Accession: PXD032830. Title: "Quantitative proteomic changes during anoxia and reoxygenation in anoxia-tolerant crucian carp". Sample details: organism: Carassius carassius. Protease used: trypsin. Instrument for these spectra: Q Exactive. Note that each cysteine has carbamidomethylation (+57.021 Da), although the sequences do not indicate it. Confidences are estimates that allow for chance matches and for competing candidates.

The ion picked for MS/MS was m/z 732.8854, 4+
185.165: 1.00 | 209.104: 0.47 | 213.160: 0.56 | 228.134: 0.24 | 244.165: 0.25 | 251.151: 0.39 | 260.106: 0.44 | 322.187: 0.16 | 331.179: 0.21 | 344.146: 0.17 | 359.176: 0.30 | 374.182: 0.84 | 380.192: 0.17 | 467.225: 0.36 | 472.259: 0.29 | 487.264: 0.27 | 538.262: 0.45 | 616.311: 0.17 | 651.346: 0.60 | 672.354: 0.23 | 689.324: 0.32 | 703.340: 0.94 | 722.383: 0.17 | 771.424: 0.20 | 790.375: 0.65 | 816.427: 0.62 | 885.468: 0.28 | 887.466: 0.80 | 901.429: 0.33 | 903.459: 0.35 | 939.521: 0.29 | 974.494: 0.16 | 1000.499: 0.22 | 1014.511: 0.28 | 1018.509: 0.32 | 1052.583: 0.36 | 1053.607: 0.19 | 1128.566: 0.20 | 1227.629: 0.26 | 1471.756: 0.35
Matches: {"VIMGAVGDAVSKIDDLVGGLMALSELHAF": "90%"}
Molecular formula: C130H214N32O40S2
Calculated monoisotopic mass: 2927.5137 Da
Intensity explained: 63%
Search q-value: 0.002
Neutral mass: 2927.512 Da
Labelled peaks:
ion	m/z
y3	374.182
y4	487.264
y5	616.311
y6	703.340
y7	816.427
y8	887.466
y9	1018.509
b2	213.160
b5	472.259
b11	1000.499
b15	1471.756
y12-H2O	1227.629
a2	185.165
int. HA	209.104
int. GAV	228.134
int. LH	251.151
int. MGA	260.106
int. LHA	322.187
int. IDD	344.146
int. MGAV	359.176
int. ELH	380.192
int. SELH	467.225